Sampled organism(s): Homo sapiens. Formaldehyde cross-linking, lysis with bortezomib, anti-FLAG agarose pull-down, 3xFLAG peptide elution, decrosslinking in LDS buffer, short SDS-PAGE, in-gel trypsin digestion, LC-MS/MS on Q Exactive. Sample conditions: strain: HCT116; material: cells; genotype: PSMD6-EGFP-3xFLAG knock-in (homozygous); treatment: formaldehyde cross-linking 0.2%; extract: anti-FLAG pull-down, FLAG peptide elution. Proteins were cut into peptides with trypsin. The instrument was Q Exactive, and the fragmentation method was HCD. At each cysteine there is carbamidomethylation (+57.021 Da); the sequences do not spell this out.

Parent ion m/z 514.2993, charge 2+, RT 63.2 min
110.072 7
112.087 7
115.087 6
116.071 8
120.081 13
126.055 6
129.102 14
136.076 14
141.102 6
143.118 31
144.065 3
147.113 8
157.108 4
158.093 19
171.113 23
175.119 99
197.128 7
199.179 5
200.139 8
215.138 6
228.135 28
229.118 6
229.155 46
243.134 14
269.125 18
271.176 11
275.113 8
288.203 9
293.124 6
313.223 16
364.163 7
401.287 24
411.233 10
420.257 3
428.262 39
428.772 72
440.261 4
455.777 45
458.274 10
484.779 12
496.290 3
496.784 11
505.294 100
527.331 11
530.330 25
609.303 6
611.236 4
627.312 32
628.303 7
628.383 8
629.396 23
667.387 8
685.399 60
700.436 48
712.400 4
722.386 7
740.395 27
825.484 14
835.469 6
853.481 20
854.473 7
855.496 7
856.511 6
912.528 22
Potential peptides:
* (ac)-ERAVELLR, probability 0.50
Neutral mass: 1026.584 Da
Ions assigned:
112.09  immonium R-NH3
143.12  int. AV-CO
144.07  a1
157.11  y1-H2O
158.09  y1-NH3
171.11  int. AV
175.12  y1
215.14  int. EL-CO
229.12  int. VE
243.13  int. EL
271.18  y2-NH3
288.20  y2
401.29  y3
420.26  y7-NH3++
428.77  y7++
505.29  precursor-H2O++
530.33  y4
609.30  b5-H2O
627.31  b5
629.40  y5
700.44  y6
712.40  a6
722.39  b6-H2O
740.40  b6
825.48  a7
835.47  b7-H2O
853.48  b7